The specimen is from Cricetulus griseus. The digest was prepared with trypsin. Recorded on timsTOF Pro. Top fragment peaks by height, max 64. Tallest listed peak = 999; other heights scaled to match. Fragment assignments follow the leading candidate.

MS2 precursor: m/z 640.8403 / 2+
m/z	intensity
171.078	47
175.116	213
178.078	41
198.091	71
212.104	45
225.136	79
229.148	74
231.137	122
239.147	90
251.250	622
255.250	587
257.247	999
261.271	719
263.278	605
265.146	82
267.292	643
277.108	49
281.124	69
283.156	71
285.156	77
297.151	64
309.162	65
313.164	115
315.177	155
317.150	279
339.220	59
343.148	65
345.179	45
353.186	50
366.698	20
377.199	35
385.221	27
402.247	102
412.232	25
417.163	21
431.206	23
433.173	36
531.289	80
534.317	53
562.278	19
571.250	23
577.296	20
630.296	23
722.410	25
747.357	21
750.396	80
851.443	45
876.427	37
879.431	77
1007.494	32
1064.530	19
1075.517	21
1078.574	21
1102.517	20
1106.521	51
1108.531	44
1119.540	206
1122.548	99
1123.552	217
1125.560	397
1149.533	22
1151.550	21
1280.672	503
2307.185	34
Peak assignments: 1280.67 is precursor | 175.12 is y1 | 402.25 is y4 | 531.29 is y5 | 750.40 is b5 | 879.43 is b6 | 534.32 is b3 | 851.44 is a6 | 1007.49 is b8 | 385.22 is y4-NH3 | 747.36 is y7
Candidate peptides:
* [TMTpro]-TGASEEAGVR - 0.90
Mods: a TMTpro tag on the N-terminus | Monoisotopic mass: 1279.6693 Da | Precursor mass error: -2.5 ppm